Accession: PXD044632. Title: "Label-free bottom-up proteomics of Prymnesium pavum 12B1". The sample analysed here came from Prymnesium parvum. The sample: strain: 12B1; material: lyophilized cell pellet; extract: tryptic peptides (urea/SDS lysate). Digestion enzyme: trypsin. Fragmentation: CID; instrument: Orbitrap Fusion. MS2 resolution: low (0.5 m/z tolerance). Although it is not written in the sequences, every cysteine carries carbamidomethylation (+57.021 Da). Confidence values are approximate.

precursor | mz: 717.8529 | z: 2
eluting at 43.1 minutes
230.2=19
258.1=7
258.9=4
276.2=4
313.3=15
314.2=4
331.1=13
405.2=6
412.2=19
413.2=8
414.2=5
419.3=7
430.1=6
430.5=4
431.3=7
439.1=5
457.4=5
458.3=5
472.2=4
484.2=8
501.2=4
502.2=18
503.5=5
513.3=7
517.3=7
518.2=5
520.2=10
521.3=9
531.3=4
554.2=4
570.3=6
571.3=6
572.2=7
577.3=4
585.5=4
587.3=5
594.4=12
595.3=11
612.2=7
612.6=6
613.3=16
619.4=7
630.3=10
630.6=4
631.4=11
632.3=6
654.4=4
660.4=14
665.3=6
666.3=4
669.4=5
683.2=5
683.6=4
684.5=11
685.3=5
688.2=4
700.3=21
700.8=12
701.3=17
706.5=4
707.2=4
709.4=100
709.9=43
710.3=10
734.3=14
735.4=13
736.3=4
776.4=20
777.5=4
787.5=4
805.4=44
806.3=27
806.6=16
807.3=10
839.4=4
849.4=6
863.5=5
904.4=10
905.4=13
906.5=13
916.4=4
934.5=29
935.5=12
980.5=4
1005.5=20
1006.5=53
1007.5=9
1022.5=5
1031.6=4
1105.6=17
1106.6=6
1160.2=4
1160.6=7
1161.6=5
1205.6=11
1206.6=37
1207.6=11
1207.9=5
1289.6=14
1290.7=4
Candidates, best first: {"TQTVTVADVDGNSK": 0.99}
PTMs: none | Formula: C58H99N17O25 | Matched intensity: 24% | Backbone bonds with an ion: 9 of 13 | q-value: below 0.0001 | Protein match: PSI domain-containing protein (AB1Y20_002843, A0AB34JA34) | Residues: 457-470 | Protein's organism: Prymnesium parvum
Interpreted peaks: 805.4 -> y8, 806.3 -> y8 M+1, 1005.5 -> y10, 230.2 -> b2, 412.2 -> b4-H2O, 502.2 -> y5-H2O, 613.3 -> b6-NH3, 734.3 -> y7, 331.1 -> b3, 1205.6 -> y12, 904.4 -> y9, 630.3 -> b6, 520.2 -> y5, 612.2 -> b6-H2O, 513.3 -> b5-H2O, 619.4 -> y6, 405.2 -> y4, 531.3 -> b5